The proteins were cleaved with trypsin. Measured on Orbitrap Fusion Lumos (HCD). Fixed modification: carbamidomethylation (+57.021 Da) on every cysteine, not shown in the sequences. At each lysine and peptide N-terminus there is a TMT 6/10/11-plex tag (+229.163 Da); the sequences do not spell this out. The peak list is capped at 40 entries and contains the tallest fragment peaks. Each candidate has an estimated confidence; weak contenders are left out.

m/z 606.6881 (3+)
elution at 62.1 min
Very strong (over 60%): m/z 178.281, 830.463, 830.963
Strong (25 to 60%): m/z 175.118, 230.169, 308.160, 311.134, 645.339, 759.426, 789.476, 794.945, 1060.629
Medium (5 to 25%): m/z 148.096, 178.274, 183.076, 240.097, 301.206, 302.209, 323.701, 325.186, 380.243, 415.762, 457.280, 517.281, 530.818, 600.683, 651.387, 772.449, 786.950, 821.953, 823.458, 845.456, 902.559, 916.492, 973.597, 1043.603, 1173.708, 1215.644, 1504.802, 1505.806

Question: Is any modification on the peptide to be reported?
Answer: None to report.

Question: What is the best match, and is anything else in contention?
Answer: ASEQLSALGEKAR 99%

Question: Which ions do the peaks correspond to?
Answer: y1 at 175.12, tag ion at 230.17, b1 at 301.21, y3 2+ at 302.21, b3 at 517.28, y8 2+ at 530.82, p-H2O 3+ at 600.68, b4 at 645.34, y10 2+ at 651.39, y12 2+ at 759.43, y5-NH3 at 772.45, b11 2+ at 786.95, y5 at 789.48, b6 at 845.46, y6 at 902.56, b7 at 916.49, y7 at 973.60, y8-NH3 at 1043.60, y8 at 1060.63, y9 at 1173.71, b10 at 1215.64

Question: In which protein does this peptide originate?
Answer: Apolipoprotein A-I (APOA1, P02648, Canis lupus), residues 219 to 231.